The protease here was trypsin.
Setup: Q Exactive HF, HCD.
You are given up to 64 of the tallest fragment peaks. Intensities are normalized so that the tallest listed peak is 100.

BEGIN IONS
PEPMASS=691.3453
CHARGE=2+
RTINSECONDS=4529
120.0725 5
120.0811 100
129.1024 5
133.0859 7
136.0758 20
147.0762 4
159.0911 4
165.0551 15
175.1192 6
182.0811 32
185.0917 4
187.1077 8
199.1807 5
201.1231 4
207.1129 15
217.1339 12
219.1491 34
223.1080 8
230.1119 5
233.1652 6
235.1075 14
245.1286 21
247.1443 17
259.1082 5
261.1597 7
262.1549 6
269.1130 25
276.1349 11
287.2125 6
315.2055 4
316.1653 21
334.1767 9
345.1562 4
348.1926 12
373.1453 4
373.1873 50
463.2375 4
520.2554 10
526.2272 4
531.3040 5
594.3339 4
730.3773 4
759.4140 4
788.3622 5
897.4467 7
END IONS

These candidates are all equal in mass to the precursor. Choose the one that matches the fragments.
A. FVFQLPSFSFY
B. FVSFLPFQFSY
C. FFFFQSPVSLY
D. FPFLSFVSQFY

B

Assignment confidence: 0.99
What each peak is:
120.0811 Imm-F
373.1873 internal PFQ
219.1491 a2
182.0811 y1
269.1130 y2
245.1286 internal PF
316.1653 b3-H2O
136.0758 Imm-Y
247.1443 b2
207.1129 internal SF-CO
235.1075 internal SF
217.1339 internal PF-CO
348.1926 internal SFL
276.1349 internal FQ
520.2554 internal PFQF
334.1767 b3
187.1077 internal VS
261.1597 internal FL
233.1652 internal FL-CO
788.3622 y6
594.3339 b5
463.2375 b4-H2O
526.2272 y4-H2O